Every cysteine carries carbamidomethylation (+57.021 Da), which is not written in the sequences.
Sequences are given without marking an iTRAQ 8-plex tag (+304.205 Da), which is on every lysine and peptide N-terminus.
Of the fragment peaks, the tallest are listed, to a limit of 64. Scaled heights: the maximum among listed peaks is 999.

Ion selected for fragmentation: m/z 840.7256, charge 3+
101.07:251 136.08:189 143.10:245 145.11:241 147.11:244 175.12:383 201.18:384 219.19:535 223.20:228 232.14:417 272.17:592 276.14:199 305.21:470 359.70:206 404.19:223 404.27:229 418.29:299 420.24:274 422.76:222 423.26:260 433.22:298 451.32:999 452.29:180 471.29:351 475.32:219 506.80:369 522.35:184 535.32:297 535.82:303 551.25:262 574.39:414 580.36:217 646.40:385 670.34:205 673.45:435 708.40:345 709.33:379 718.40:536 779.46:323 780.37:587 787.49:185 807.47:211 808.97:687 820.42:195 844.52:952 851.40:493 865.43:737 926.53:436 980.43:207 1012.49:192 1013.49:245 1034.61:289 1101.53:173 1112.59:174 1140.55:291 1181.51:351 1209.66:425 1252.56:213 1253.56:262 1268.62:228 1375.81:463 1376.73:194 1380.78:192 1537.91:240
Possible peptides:
* DLNAM(+15.99)FQQASNEAASAFGDGR (99%)
Mods: oxidation on M5 | Elemental formula: C98[13C]7H162N31[15N]O38S | Calculated monoisotopic mass: 2519.1654 Da | Mass error: -4.1 ppm | Cleavages seen: 15 of 20 | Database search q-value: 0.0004 | Protein match: pyruvate carboxylase (PYC1, B7GBG1) | Order not fixed by the main ion series: L2-A4, S10-N11, S15-A16, G18-D19
Labelled peaks:
101.07 251 Q immonium
136.08 189 none
143.10 245 none
145.11 241 none
147.11 244 none
175.12 383 y1
201.18 384 none
219.19 535 none
223.20 228 none
232.14 417 y2
272.17 592 none
276.14 199 y5++
305.21 470 cleaved tag
359.70 206 none
404.19 223 y4
404.27 229 none
418.29 299 none
420.24 274 b1
422.76 222 none
423.26 260 none
433.22 298 none
451.32 999 none
452.29 180 none
471.29 351 none
475.32 219 none
506.80 369 none
522.35 184 none
535.32 297 none
535.82 303 none
551.25 262 y5
574.39 414 none
580.36 217 none
646.40 385 none
670.34 205 none
673.45 435 none
708.40 345 none
709.33 379 y7
718.40 536 b4
779.46 323 none
780.37 587 y8
787.49 185 none
807.47 211 none
808.97 687 none
820.42 195 none
844.52 952 none
851.40 493 y9
865.43 737 b5
926.53 436 none
980.43 207 y10
1012.49 192 b6
1013.49 245 b6 isotope
1034.61 289 none
1101.53 173 none
1112.59 174 none
1140.55 291 b7
1181.51 351 y12
1209.66 425 none
1252.56 213 y13
1253.56 262 y13 isotope
1268.62 228 b8
1375.81 463 none
1376.73 194 none
1380.78 192 none
1537.91 240 none

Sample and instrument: The sample is from Phaeodactylum tricornutum. Experimental condition: material: cells. Proteolytic enzyme: trypsin. Acquisition was done on LTQ Orbitrap Velos.